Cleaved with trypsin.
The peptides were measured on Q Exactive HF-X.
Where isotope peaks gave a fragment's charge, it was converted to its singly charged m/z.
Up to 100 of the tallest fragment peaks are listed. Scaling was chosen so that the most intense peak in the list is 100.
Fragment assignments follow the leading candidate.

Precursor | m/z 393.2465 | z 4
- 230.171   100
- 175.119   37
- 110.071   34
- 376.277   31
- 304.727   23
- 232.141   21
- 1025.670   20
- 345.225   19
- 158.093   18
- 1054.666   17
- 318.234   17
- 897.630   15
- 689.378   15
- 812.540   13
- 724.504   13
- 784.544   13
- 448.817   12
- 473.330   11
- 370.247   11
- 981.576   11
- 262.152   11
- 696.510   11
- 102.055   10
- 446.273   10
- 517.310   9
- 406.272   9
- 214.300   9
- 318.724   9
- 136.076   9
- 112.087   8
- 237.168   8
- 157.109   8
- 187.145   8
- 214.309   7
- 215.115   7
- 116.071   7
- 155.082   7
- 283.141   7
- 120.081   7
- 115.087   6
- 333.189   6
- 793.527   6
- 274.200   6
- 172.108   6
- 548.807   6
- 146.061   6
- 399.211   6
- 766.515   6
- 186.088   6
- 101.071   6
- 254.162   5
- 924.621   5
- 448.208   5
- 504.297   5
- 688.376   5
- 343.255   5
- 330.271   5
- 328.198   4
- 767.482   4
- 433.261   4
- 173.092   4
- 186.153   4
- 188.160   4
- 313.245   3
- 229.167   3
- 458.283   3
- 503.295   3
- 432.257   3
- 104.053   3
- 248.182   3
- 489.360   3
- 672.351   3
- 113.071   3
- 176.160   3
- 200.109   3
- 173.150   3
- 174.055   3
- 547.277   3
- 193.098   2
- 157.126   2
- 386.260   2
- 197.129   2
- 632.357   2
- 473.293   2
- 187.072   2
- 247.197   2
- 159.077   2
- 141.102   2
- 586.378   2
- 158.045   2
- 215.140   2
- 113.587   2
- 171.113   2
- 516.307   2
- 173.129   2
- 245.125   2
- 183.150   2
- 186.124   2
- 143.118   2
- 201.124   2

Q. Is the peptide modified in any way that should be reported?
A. Yes. On the peptide: a TMT 6/10/11-plex tag on K4.

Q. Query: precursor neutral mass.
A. Result 1568.957 Da; calc: (m/z − 1.00728) × 4.

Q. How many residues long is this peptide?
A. 12 residues.

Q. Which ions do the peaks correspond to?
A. {"y1": 175.119, "y2": 232.141, "y3": 345.225, "y4": 446.273, "y5": 517.310, "b2": 254.162, "b4": 724.504, "b5++": 406.272, "b6": 924.621, "y1-H2O": 157.109, "y1-NH3": 158.093, "y2-NH3": 215.115, "y3-NH3": 328.198, "b5-H2O": 793.527, "a4": 696.510, "imm. E": 102.055, "imm. R-NH3": 112.087, "whole tag": 230.171}

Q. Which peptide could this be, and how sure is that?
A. RPLK[+229.1629]SLEATLGR
Estimated confidence: 0.99